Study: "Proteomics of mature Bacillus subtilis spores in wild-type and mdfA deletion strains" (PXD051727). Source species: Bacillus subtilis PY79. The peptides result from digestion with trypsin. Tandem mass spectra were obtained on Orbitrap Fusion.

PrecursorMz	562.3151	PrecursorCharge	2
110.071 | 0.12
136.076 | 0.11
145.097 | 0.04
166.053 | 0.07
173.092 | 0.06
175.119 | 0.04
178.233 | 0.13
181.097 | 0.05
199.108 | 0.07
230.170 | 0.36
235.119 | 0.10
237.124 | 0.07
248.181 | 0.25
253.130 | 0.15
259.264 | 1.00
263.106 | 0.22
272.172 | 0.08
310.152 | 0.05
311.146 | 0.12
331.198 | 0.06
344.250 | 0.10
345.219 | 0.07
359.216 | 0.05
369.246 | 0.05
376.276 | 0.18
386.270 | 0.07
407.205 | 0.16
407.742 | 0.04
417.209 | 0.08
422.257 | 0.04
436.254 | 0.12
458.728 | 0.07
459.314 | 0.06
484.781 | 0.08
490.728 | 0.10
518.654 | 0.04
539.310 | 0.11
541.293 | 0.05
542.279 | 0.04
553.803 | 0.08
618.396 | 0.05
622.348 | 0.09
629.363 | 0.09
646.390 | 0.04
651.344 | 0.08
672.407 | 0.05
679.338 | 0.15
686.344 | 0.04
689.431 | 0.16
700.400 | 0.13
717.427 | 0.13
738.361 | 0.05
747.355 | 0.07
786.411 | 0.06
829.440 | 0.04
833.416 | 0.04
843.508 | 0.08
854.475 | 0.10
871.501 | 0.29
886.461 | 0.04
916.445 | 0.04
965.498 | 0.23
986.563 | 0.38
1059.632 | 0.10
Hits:
#1 (+229.16)-RPYAPGPH, 99%
Precursor error: +1.7 ppm
Explained intensity: 36%
Backbone bonds with an ion: 6 of 7
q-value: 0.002
Protein: Small ribosomal subunit protein uS4 (rpsD, P21466)
Precursor neutral mass: 1122.616 Da
Stretches of unproven order: P2-Y3
Explained peaks:
mz,ion
253.130,y2
310.152,y3
407.205,y4
738.361,y7
386.270,b1
646.390,b3
717.427,b4
359.216,b4++
407.742,b5++
871.501,b6
436.254,b6++
484.781,b7++
235.119,y2-H2O
629.363,b3-NH3
700.400,b4-NH3
854.475,b6-NH3
618.396,a3
689.431,a4
843.508,a6
553.803,precursor-NH3++
110.071,Imm-H
136.076,Imm-Y
230.170,intact tag